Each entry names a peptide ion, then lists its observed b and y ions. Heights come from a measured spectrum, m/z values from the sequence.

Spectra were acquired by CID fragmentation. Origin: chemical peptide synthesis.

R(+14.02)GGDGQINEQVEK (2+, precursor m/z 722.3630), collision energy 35
mz=228.146; ab=3; assignment=b2,
mz=276.155; ab=14; assignment=y2,
mz=285.167; ab=2; assignment=b3,
mz=349.683; ab=1; assignment=b7(2+),
mz=375.224; ab=16; assignment=y3,
mz=400.194; ab=78; assignment=b4,
mz=406.704; ab=2; assignment=b8(2+),
mz=457.215; ab=3; assignment=b5,
mz=471.225; ab=23; assignment=b9(2+),
mz=503.282; ab=17; assignment=y4,
mz=535.255; ab=12; assignment=b10(2+),
mz=585.274; ab=41; assignment=b6,
mz=632.325; ab=9; assignment=y5,
mz=637.305; ab=1; assignment=y12(2+),
mz=649.310; ab=3; assignment=b12(2+),
mz=698.358; ab=43; assignment=b7,
mz=746.368; ab=13; assignment=y6,
mz=812.401; ab=25; assignment=b8,
mz=859.452; ab=5; assignment=y7,
mz=941.444; ab=59; assignment=b9,
mz=1044.532; ab=100; assignment=y9,
mz=1069.502; ab=47; assignment=b10,
mz=1168.571; ab=59; assignment=b11,
mz=1216.580; ab=1; assignment=y11,
mz=1273.602; ab=4; assignment=y12,
mz=1297.613; ab=41; assignment=b12

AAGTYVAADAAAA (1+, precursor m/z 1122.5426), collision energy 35
mz=560.267; ab=4; assignment=y7,
mz=563.282; ab=4; assignment=b6,
mz=634.320; ab=5; assignment=b7,
mz=659.336; ab=4; assignment=y8,
mz=705.357; ab=9; assignment=b8,
mz=820.384; ab=21; assignment=b9,
mz=891.421; ab=37; assignment=b10,
mz=962.458; ab=80; assignment=b11,
mz=980.468; ab=1; assignment=y11,
mz=1033.495; ab=100; assignment=b12

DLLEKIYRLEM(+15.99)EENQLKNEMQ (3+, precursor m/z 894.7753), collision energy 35
mz=278.117; ab=3; assignment=y2,
mz=300.174; ab=2; assignment=b5(2+),
mz=342.202; ab=2; assignment=b3,
mz=356.716; ab=3; assignment=b6(2+),
mz=471.245; ab=5; assignment=b4,
mz=502.745; ab=9; assignment=y8(2+),
mz=516.298; ab=4; assignment=b8(2+),
mz=521.202; ab=4; assignment=y4,
mz=567.266; ab=1; assignment=y9(2+),
mz=572.840; ab=3; assignment=b9(2+),
mz=599.340; ab=5; assignment=b5,
mz=631.788; ab=3; assignment=y10(2+),
mz=637.361; ab=6; assignment=b10(2+),
mz=649.297; ab=23; assignment=y5,
mz=710.879; ab=6; assignment=b11(2+),
mz=712.424; ab=11; assignment=b6,
mz=762.381; ab=12; assignment=y6,
mz=769.827; ab=5; assignment=y12(2+),
mz=775.400; ab=10; assignment=b12(2+),
mz=826.369; ab=8; assignment=y13(2+),
mz=839.921; ab=33; assignment=b13(2+),
mz=875.487; ab=24; assignment=b7,
mz=896.943; ab=1; assignment=b14(2+),
mz=904.419; ab=3; assignment=y14(2+),
mz=960.972; ab=27; assignment=b15(2+),
mz=985.951; ab=13; assignment=y15(2+),
mz=1004.483; ab=12; assignment=y8,
mz=1017.514; ab=34; assignment=b16(2+),
mz=1031.588; ab=7; assignment=b8,
mz=1042.493; ab=18; assignment=y16(2+),
mz=1081.562; ab=22; assignment=b17(2+),
mz=1106.541; ab=56; assignment=y17(2+),
mz=1133.526; ab=5; assignment=y9,
mz=1138.583; ab=8; assignment=b18(2+),
mz=1144.672; ab=10; assignment=b9,
mz=1171.062; ab=31; assignment=y18(2+),
mz=1203.104; ab=37; assignment=b19(2+),
mz=1227.604; ab=9; assignment=y19(2+),
mz=1262.568; ab=2; assignment=y10,
mz=1268.625; ab=100; assignment=b20(2+),
mz=1273.715; ab=5; assignment=b10,
mz=1409.604; ab=2; assignment=y11,
mz=1420.750; ab=2; assignment=b11

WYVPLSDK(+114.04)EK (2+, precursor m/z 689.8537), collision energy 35
mz=350.150; ab=36; assignment=b2,
mz=449.218; ab=23; assignment=b3,
mz=465.748; ab=6; assignment=y7(2+),
mz=515.282; ab=13; assignment=y8(2+),
mz=518.293; ab=2; assignment=y3,
mz=633.320; ab=3; assignment=y4,
mz=659.355; ab=2; assignment=b5,
mz=720.352; ab=4; assignment=y5,
mz=833.436; ab=2; assignment=y6,
mz=930.489; ab=100; assignment=y7,
mz=1029.557; ab=16; assignment=y8

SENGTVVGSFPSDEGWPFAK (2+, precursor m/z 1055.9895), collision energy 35
mz=462.271; ab=29; assignment=y4,
mz=489.194; ab=2; assignment=b5,
mz=588.262; ab=4; assignment=b6,
mz=648.350; ab=3; assignment=y5,
mz=687.331; ab=7; assignment=b7,
mz=705.372; ab=10; assignment=y6,
mz=744.352; ab=3; assignment=b8,
mz=762.362; ab=3; assignment=y14(2+),
mz=811.896; ab=1; assignment=y15(2+),
mz=831.384; ab=5; assignment=b9,
mz=834.414; ab=10; assignment=y7,
mz=890.931; ab=4; assignment=y17(2+),
mz=947.952; ab=9; assignment=y18(2+),
mz=949.441; ab=5; assignment=y8,
mz=978.453; ab=14; assignment=b10,
mz=1012.473; ab=3; assignment=y19(2+),
mz=1036.473; ab=5; assignment=y9,
mz=1133.526; ab=100; assignment=y10,
mz=1162.537; ab=2; assignment=b12,
mz=1277.564; ab=4; assignment=b13,
mz=1280.595; ab=36; assignment=y11,
mz=1367.627; ab=18; assignment=y12,
mz=1406.607; ab=8; assignment=b14,
mz=1424.648; ab=90; assignment=y13,
mz=1463.629; ab=2; assignment=b15,
mz=1523.717; ab=44; assignment=y14,
mz=1622.785; ab=8; assignment=y15,
mz=1649.708; ab=20; assignment=b16,
mz=1893.829; ab=2; assignment=b18,
mz=1894.897; ab=1; assignment=y18,
mz=1964.866; ab=2; assignment=b19

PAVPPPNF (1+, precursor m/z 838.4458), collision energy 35
mz=377.182; ab=4; assignment=y3,
mz=474.235; ab=9; assignment=y4,
mz=571.287; ab=100; assignment=y5,
mz=670.356; ab=3; assignment=y6,
mz=673.367; ab=6; assignment=b7

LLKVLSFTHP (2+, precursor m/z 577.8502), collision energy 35
mz=227.175; ab=5; assignment=b2,
mz=284.215; ab=3; assignment=b5(2+),
mz=351.184; ab=2; assignment=y6(2+),
mz=354.177; ab=10; assignment=y3,
mz=355.270; ab=16; assignment=b3,
mz=454.339; ab=50; assignment=b4,
mz=464.766; ab=100; assignment=y8(2+),
mz=501.246; ab=12; assignment=y4,
mz=520.319; ab=7; assignment=b9(2+),
mz=521.308; ab=12; assignment=y9(2+),
mz=567.423; ab=29; assignment=b5,
mz=588.278; ab=26; assignment=y5,
mz=654.455; ab=7; assignment=b6,
mz=701.362; ab=59; assignment=y6,
mz=800.430; ab=50; assignment=y7,
mz=801.523; ab=29; assignment=b7,
mz=928.525; ab=17; assignment=y8

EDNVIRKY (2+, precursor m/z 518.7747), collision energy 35
mz=182.081; ab=6; assignment=y1,
mz=245.077; ab=3; assignment=b2,
mz=310.176; ab=6; assignment=y2,
mz=339.719; ab=3; assignment=y5(2+),
mz=359.120; ab=9; assignment=b3,
mz=396.740; ab=100; assignment=y6(2+),
mz=428.238; ab=21; assignment=b7(2+),
mz=454.253; ab=29; assignment=y7(2+),
mz=458.188; ab=9; assignment=b4,
mz=466.277; ab=29; assignment=y3,
mz=579.361; ab=68; assignment=y4,
mz=678.430; ab=12; assignment=y5,
mz=727.373; ab=9; assignment=b6,
mz=792.473; ab=9; assignment=y6,
mz=855.468; ab=9; assignment=b7

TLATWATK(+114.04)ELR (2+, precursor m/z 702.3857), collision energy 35
mz=215.139; ab=8; assignment=b2,
mz=286.176; ab=14; assignment=b3,
mz=288.203; ab=31; assignment=y2,
mz=387.224; ab=9; assignment=b4,
mz=416.238; ab=3; assignment=y6(2+),
mz=417.246; ab=34; assignment=y3,
mz=494.267; ab=3; assignment=b8(2+),
mz=509.277; ab=17; assignment=y7(2+),
mz=559.801; ab=33; assignment=y8(2+),
mz=573.303; ab=12; assignment=b5,
mz=595.320; ab=69; assignment=y9(2+),
mz=615.330; ab=2; assignment=b10(2+),
mz=644.340; ab=6; assignment=b6,
mz=651.862; ab=11; assignment=y10(2+),
mz=659.383; ab=43; assignment=y4,
mz=745.388; ab=6; assignment=b7,
mz=760.431; ab=77; assignment=y5,
mz=831.468; ab=100; assignment=y6,
mz=987.526; ab=16; assignment=b8,
mz=1017.548; ab=54; assignment=y7,
mz=1116.568; ab=15; assignment=b9,
mz=1118.595; ab=57; assignment=y8,
mz=1189.632; ab=24; assignment=y9,
mz=1229.652; ab=25; assignment=b10

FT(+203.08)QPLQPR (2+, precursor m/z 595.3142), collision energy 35
mz=175.119; ab=1; assignment=y1,
mz=272.172; ab=45; assignment=y2,
mz=369.716; ab=28; assignment=y6(2+),
mz=400.230; ab=17; assignment=y3,
mz=452.203; ab=14; assignment=b2,
mz=580.261; ab=11; assignment=b3,
mz=610.367; ab=100; assignment=y5,
mz=738.426; ab=37; assignment=y6,
mz=790.398; ab=6; assignment=b5,
mz=918.457; ab=6; assignment=b6

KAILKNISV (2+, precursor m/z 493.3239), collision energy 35
mz=200.139; ab=14; assignment=b2,
mz=205.118; ab=23; assignment=y2,
mz=213.657; ab=3; assignment=b4(2+),
mz=277.705; ab=1; assignment=b5(2+),
mz=280.674; ab=3; assignment=y5(2+),
mz=313.223; ab=21; assignment=b3,
mz=318.202; ab=5; assignment=y3,
mz=334.726; ab=3; assignment=b6(2+),
mz=337.216; ab=1; assignment=y6(2+),
mz=391.268; ab=15; assignment=b7(2+),
mz=393.758; ab=6; assignment=y7(2+),
mz=426.307; ab=83; assignment=b4,
mz=429.276; ab=6; assignment=y8(2+),
mz=432.245; ab=9; assignment=y4,
mz=434.784; ab=100; assignment=b8(2+),
mz=554.402; ab=17; assignment=b5,
mz=560.340; ab=32; assignment=y5,
mz=668.445; ab=6; assignment=b6,
mz=673.424; ab=44; assignment=y6,
mz=781.529; ab=46; assignment=b7,
mz=786.508; ab=59; assignment=y7,
mz=857.545; ab=99; assignment=y8,
mz=868.561; ab=15; assignment=b8

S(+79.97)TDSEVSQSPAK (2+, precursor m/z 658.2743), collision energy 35
mz=269.053; ab=3; assignment=b2,
mz=315.203; ab=13; assignment=y3,
mz=384.080; ab=5; assignment=b3,
mz=402.235; ab=41; assignment=y4,
mz=466.738; ab=1; assignment=y9(2+),
mz=471.112; ab=4; assignment=b4,
mz=530.293; ab=10; assignment=y5,
mz=600.155; ab=100; assignment=b5,
mz=617.325; ab=56; assignment=y6,
mz=699.223; ab=9; assignment=b6,
mz=716.394; ab=28; assignment=y7,
mz=786.255; ab=1; assignment=b7,
mz=845.436; ab=7; assignment=y8,
mz=914.314; ab=10; assignment=b8,
mz=932.468; ab=10; assignment=y9,
mz=1001.346; ab=5; assignment=b9,
mz=1047.495; ab=4; assignment=y10,
mz=1169.436; ab=2; assignment=b11

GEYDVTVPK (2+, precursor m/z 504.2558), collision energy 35
mz=187.071; ab=23; assignment=b2,
mz=244.166; ab=58; assignment=y2,
mz=343.234; ab=17; assignment=y3,
mz=350.135; ab=10; assignment=b3,
mz=411.224; ab=37; assignment=y7(2+),
mz=444.282; ab=20; assignment=y4,
mz=465.162; ab=5; assignment=b4,
mz=543.350; ab=9; assignment=y5,
mz=564.230; ab=14; assignment=b5,
mz=658.377; ab=33; assignment=y6,
mz=665.278; ab=13; assignment=b6,
mz=764.346; ab=49; assignment=b7,
mz=821.440; ab=100; assignment=y7,
mz=861.399; ab=1; assignment=b8

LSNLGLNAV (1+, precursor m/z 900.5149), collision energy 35
mz=303.166; ab=1; assignment=y3,
mz=315.166; ab=2; assignment=b3,
mz=416.250; ab=3; assignment=y4,
mz=428.250; ab=5; assignment=b4,
mz=473.272; ab=8; assignment=y5,
mz=485.272; ab=11; assignment=b5,
mz=586.356; ab=21; assignment=y6,
mz=598.356; ab=31; assignment=b6,
mz=700.399; ab=17; assignment=y7,
mz=712.399; ab=29; assignment=b7,
mz=783.436; ab=100; assignment=b8,
mz=787.431; ab=2; assignment=y8